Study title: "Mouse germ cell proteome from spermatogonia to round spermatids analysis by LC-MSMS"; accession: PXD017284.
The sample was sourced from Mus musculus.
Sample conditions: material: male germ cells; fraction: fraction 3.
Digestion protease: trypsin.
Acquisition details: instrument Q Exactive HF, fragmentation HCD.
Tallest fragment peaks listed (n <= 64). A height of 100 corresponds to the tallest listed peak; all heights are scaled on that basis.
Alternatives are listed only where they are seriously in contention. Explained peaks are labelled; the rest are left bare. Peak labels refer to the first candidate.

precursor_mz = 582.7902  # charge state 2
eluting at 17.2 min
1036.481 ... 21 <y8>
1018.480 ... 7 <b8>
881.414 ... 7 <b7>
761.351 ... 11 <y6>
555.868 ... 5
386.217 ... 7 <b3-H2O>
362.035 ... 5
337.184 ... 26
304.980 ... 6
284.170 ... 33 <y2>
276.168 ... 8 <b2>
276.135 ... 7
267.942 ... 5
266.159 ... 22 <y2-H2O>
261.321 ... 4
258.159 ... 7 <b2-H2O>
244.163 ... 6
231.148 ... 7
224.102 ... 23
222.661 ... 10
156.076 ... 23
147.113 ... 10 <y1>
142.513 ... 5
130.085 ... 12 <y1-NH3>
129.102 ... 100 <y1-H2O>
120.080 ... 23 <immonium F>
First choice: KFQSFQDHK
Confidence: 0.99
Alternative assignments: none in contention
Formula: C53H77N15O15 | Theoretical neutral mass: 1163.5724 Da | Precursor mass error: -5.6 ppm | Intensity explained: 67% | Species: Mus musculus